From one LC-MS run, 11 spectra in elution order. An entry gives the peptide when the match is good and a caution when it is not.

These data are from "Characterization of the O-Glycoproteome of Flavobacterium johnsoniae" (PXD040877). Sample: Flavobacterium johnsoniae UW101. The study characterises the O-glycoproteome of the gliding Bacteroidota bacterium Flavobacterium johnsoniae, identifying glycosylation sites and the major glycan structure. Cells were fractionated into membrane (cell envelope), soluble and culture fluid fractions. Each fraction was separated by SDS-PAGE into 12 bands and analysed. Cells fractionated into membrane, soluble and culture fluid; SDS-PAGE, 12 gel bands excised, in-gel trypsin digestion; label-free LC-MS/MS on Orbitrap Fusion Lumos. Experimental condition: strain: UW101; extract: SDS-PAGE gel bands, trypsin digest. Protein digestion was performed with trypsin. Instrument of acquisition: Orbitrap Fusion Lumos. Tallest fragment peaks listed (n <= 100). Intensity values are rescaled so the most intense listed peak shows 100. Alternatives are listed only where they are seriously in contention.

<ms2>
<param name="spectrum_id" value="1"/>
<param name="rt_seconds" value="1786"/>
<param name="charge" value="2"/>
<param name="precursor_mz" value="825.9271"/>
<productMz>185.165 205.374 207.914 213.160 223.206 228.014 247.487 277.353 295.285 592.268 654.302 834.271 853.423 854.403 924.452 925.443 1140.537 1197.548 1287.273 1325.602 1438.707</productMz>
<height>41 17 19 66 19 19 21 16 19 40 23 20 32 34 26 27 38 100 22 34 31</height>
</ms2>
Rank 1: VILQGNTAYVSGTGN[Deamidated]R
Reliability: medium, 75%
Neutral mass: 1649.840 Da
Interpreted peaks: 185.165 is a2, 213.160 is b2, 592.268 is y6, 654.302 is y13-H2O++, 854.403 is y8, 925.443 is y9, 1140.537 is y11, 1197.548 is y12, 1325.602 is y13, 1438.707 is y14

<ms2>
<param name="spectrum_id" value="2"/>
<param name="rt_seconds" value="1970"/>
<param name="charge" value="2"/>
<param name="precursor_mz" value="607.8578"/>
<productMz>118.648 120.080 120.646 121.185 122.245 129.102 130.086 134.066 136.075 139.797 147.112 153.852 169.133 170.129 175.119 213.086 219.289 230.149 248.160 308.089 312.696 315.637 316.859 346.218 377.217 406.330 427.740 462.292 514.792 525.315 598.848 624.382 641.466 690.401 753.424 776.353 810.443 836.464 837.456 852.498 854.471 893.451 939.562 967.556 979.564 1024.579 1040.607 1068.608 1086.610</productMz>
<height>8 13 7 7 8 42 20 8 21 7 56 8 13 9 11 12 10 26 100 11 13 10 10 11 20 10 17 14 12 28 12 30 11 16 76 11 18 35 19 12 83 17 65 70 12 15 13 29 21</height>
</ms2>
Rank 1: [Acetyl]-RINVVETITK
Reliability: low, 60%
Neutral mass: 1213.701 Da
Interpreted peaks: 129.102 is y1-H2O, 130.086 is y1-NH3, 147.112 is y1, 230.149 is y2-H2O, 248.160 is y2, 312.696 is b5++, 377.217 is b6++, 427.740 is b7++, 462.292 is y4, 525.315 is b4, 598.848 is prec-H2O++, 624.382 is b5, 690.401 is y6, 753.424 is b6, 836.464 is b7-H2O, 854.471 is b7, 939.562 is a8, 967.556 is b8, 1040.607 is a9, 1068.608 is b9

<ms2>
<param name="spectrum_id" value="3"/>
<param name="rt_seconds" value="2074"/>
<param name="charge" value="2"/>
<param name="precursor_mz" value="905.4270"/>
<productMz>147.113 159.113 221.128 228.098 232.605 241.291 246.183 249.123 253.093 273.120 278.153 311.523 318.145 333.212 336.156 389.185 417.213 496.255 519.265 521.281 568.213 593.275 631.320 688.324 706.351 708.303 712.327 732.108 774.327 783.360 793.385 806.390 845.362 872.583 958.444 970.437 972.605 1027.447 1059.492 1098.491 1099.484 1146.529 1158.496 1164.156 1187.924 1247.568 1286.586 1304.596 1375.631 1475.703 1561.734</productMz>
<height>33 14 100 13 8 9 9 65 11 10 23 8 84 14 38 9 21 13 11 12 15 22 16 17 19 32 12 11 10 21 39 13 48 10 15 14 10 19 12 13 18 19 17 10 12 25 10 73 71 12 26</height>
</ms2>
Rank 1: TFSVAGTSTLHDWEMK
Reliability: high, 99%
From protein: Lipid/polyisoprenoid-binding YceI-like domain-containing protein (Fjoh_1780, A5FJ04)
Protein's organism: Flavobacterium johnsoniae
Neutral mass: 1808.839 Da
Interpreted peaks: 147.113 is y1, 221.128 is a2, 249.123 is b2, 253.093 is HD internal, 278.153 is y2, 318.145 is b3-H2O, 336.156 is b3, 389.185 is y3-H2O, 417.213 is b4-H2O, 568.213 is HDWE internal, 593.275 is y4, 688.324 is y12++, 708.303 is y5, 845.362 is y6, 958.444 is y7, 1059.492 is y8, 1146.529 is y9, 1247.568 is y10, 1286.586 is y11-H2O, 1304.596 is y11, 1375.631 is y12, 1561.734 is y14

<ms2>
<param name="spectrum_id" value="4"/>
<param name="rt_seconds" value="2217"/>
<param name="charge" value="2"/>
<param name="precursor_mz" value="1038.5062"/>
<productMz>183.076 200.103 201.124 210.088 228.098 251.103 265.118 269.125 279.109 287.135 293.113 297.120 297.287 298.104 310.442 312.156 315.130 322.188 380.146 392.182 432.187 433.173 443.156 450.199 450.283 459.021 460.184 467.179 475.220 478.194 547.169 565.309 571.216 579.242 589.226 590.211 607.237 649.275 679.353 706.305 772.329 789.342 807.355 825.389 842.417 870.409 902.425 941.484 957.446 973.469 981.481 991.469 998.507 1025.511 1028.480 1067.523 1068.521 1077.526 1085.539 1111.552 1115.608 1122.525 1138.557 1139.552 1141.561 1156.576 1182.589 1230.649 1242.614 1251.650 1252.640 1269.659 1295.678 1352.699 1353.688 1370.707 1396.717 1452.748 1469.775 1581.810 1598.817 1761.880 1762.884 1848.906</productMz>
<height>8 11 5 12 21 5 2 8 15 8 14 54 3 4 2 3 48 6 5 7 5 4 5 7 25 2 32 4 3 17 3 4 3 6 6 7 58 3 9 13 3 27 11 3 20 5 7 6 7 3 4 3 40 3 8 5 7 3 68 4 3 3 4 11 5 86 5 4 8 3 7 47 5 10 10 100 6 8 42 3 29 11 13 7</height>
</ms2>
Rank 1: [Delta:H(2)C(2)]-NSSYEVTLASGVYNDRFK
Reliability: fairly high, 90%
From protein: Secretion system C-terminal sorting domain-containing protein (Fjoh_3296, A5FEQ3)
Protein's organism: Flavobacterium johnsoniae
Neutral mass: 2074.998 Da
Interpreted peaks: 200.103 is a2, 201.124 is VT internal, 210.088 is b2-H2O, 228.098 is b2, 251.103 is SY internal, 265.118 is YE-CO internal, 287.135 is a3, 293.113 is YE internal, 297.120 is b3-H2O, 298.104 is b3-NH3, 315.130 is b3, 380.146 is SYE internal, 392.182 is YEV internal, 450.199 is a4, 450.283 is y3, 460.184 is b4-H2O, 467.179 is SSYE internal, 478.194 is b4, 565.309 is y4, 579.242 is a5, 589.226 is b5-H2O, 590.211 is b5-NH3, 607.237 is b5, 679.353 is y5, 706.305 is b6, 789.342 is b7-H2O, 807.355 is b7, 825.389 is y6-NH3, 842.417 is y6, 902.425 is b8-H2O, 941.484 is y7, 973.469 is b9-H2O, 981.481 is y8-NH3, 991.469 is b9, 998.507 is y8, 1067.523 is y9-H2O, 1068.521 is y9-NH3, 1085.539 is y9, 1138.557 is y10-H2O, 1139.552 is y10-NH3, 1156.576 is y10, 1251.650 is y11-H2O, 1252.640 is y11-NH3, 1269.659 is y11, 1352.699 is y12-H2O, 1353.688 is y12-NH3, 1370.707 is y12, 1452.748 is y13-NH3, 1469.775 is y13, 1598.817 is y14, 1761.880 is y15, 1762.884 is y15 isotope, 1848.906 is y16

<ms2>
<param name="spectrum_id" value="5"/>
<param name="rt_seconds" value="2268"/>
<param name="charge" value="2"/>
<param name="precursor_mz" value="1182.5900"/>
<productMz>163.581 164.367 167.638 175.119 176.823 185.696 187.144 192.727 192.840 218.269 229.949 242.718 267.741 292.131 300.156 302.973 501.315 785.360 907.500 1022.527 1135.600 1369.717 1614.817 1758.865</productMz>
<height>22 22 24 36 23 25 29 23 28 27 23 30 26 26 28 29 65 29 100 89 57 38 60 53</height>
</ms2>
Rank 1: TINGFAGSGSTSFIDASFTPTKR isolated at M+2
Reliability: fairly high, 90%
From protein: Uncharacterized protein (Fjoh_0601, A5FMD1)
Protein's organism: Flavobacterium johnsoniae
Neutral mass: 2363.165 Da (M+2 peak)
Interpreted peaks: 175.119 is y1, 187.144 is a2, 300.156 is IDA internal, 501.315 is y4, 907.500 is y8, 1022.527 is y9, 1369.717 is y12, 1614.817 is y15, 1758.865 is y17

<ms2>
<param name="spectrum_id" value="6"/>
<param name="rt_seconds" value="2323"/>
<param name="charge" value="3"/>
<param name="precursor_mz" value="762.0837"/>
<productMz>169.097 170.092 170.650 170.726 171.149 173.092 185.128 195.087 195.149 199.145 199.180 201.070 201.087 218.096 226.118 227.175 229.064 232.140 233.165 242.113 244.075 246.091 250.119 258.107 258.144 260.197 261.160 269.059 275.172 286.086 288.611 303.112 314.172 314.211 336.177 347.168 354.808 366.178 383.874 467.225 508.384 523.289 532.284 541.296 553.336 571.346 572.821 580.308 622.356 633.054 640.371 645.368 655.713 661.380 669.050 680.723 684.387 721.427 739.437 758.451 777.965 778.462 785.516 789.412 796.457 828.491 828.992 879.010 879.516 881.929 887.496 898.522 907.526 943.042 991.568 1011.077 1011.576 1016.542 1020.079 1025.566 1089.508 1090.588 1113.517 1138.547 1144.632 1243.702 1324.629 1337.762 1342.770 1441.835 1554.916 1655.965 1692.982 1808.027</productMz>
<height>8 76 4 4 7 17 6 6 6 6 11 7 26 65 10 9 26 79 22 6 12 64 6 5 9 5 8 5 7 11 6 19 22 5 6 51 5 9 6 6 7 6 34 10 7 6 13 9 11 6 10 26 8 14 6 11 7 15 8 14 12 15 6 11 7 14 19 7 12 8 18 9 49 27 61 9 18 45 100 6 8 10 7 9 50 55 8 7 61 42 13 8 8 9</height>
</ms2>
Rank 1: NMGPAGTTLVVVKEEILGKN[Deamidated]GR
Reliability: high, 99%
From protein: Phosphoserine aminotransferase (serC, A5FH28)
Protein's organism: Flavobacterium johnsoniae
Neutral mass: 2283.229 Da
Interpreted peaks: 169.097 is PA internal, 171.149 is VV-CO internal, 199.145 is VV internal, 199.180 is IL-CO internal, 218.096 is a2, 226.118 is GPA internal, 227.175 is IL internal, 229.064 is b2-NH3, 232.140 is y2, 246.091 is b2, 258.144 is KE internal, 286.086 is b3-NH3, 303.112 is b3, 347.168 is y3, 532.284 is y5, 541.296 is PAGTTL internal, 572.821 is y10++, 622.356 is y11++, 645.368 is y6, 661.380 is y19+++, 721.427 is y13++, 758.451 is y7, 777.965 is y14++, 778.462 is y14++ isotope, 828.491 is y15++, 828.992 is y15++ isotope, 879.010 is y16++, 879.516 is y16++ isotope, 887.496 is y8, 898.522 is y17-H2O++, 907.526 is y17++, 943.042 is y18++, 991.568 is y19++, 1011.077 is y20-H2O++, 1011.576 is y20-H2O++ isotope, 1016.542 is y9, 1020.079 is y20++, 1144.632 is y10, 1243.702 is y11, 1342.770 is y12, 1441.835 is y13, 1554.916 is y14, 1655.965 is y15

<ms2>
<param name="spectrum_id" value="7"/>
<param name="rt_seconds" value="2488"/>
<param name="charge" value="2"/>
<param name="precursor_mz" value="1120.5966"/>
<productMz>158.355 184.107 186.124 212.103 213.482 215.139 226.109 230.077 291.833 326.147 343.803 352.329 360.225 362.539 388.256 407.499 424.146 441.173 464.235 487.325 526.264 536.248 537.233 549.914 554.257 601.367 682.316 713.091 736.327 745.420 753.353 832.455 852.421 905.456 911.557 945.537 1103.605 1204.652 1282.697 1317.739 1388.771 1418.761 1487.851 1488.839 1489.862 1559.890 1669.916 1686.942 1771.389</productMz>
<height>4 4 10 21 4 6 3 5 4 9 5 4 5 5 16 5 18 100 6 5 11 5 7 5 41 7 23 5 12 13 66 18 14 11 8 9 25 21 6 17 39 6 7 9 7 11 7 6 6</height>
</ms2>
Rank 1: [Delta:H(2)C(2)]-ANNDIQAVALTGTLSGSNVGALK
Reliability: fairly high, 85%
From protein: Conserved repeat domain protein (Fjoh_2687, A5FGF2)
Protein's organism: Flavobacterium johnsoniae
Neutral mass: 2239.179 Da
Interpreted peaks: 184.107 is a2, 212.103 is b2, 215.139 is LT internal, 230.077 is ND internal, 326.147 is b3, 388.256 is y4, 424.146 is b4-NH3, 441.173 is b4, 487.325 is y5, 526.264 is a5, 536.248 is b5-H2O, 537.233 is b5-NH3, 554.257 is b5, 601.367 is y6, 682.316 is b6, 736.327 is b7-NH3, 745.420 is y8, 753.353 is b7, 832.455 is y9, 852.421 is b8, 905.456 is b9-H2O, 945.537 is y10, 1103.605 is y12, 1204.652 is y13, 1317.739 is y14, 1388.771 is y15, 1487.851 is y16, 1669.916 is y18-NH3, 1686.942 is y18

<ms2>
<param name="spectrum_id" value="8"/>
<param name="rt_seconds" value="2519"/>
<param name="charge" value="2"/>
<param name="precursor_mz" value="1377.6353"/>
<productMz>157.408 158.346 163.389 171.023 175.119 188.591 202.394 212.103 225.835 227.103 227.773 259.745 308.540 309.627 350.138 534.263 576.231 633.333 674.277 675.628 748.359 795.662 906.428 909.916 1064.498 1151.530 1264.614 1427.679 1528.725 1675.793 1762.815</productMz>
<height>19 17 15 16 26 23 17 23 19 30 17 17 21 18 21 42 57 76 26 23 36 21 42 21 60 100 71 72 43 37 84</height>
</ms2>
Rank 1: STNPEYGEISFTYLSSASADVTSGNR isolated at M+1
Reliability: fairly high, 90%
From protein: YD repeat protein (Fjoh_2667, A5FDH9)
Protein's organism: Flavobacterium johnsoniae
Neutral mass: 2753.256 Da (M+1 peak)
Interpreted peaks: 175.119 is y1, 212.103 is NP internal, 227.103 is PE internal, 350.138 is EYG internal, 534.263 is y5, 576.231 is PEYGE internal, 633.333 is y6, 674.277 is b6-H2O, 748.359 is y7, 906.428 is y9, 1064.498 is y11, 1151.530 is y12, 1264.614 is y13, 1427.679 is y14, 1528.725 is y15, 1675.793 is y16, 1762.815 is y17

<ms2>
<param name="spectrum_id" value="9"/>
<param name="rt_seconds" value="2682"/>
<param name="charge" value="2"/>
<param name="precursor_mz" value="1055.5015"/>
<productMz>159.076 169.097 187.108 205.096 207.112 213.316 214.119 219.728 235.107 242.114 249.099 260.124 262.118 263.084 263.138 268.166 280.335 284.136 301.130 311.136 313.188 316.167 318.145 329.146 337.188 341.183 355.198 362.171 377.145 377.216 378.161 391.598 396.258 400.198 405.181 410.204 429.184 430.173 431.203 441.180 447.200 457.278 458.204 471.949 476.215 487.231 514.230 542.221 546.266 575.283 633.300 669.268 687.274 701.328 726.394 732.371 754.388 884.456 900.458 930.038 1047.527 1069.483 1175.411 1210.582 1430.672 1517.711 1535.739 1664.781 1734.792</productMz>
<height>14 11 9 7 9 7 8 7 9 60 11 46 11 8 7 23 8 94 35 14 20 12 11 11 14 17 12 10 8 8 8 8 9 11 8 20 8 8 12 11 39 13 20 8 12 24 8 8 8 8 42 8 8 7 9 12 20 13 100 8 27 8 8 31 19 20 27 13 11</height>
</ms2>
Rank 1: no confident match
Neutral mass: 2108.988 Da

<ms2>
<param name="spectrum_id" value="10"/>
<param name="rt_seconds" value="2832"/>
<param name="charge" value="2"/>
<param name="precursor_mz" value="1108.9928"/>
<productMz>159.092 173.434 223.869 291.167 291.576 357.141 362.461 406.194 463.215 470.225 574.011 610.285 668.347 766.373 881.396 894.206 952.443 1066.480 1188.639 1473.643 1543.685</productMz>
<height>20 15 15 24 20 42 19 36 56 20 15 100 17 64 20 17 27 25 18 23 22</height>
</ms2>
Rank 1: TDGTLWAWGYNADGVFGN[Deamidated]GSK
Reliability: fairly high, 90%
From protein: Regulator of chromosome condensation, RCC1 (Fjoh_1189, A5FKP6)
Protein's organism: Flavobacterium johnsoniae
Neutral mass: 2215.971 Da
Interpreted peaks: 159.092 is Imm-W, 291.167 is y3, 357.141 is b4-H2O, 406.194 is y4, 463.215 is y5, 470.225 is b5-H2O, 610.285 is y6, 766.373 is y8, 881.396 is y9, 952.443 is y10, 1066.480 is y11, 1543.685 is y15

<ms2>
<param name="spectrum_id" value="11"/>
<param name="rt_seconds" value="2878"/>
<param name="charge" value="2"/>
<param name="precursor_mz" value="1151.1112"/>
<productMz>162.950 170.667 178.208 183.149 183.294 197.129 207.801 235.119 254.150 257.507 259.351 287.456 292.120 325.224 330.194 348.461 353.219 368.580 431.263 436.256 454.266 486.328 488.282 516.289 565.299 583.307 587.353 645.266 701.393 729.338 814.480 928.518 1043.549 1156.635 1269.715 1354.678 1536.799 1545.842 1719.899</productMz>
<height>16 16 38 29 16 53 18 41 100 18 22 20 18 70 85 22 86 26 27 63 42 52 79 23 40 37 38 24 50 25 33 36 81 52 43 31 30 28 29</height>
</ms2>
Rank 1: [Delta:H(2)C(2)]-VAGVTESSFQLIDNINVGGQVK
Reliability: fairly high, 90%
From protein: Hypothetical lipoprotein (Fjoh_0259, A5FNC9)
Protein's organism: Flavobacterium johnsoniae
Neutral mass: 2300.208 Da
Interpreted peaks: 197.129 is b2, 254.150 is b3, 325.224 is a4, 353.219 is b4, 431.263 is y4, 436.256 is b5-H2O, 454.266 is b5, 488.282 is y5, 565.299 is b6-H2O, 583.307 is b6, 587.353 is y6, 701.393 is y7, 814.480 is y8, 928.518 is y9, 1043.549 is y10, 1156.635 is y11, 1269.715 is y12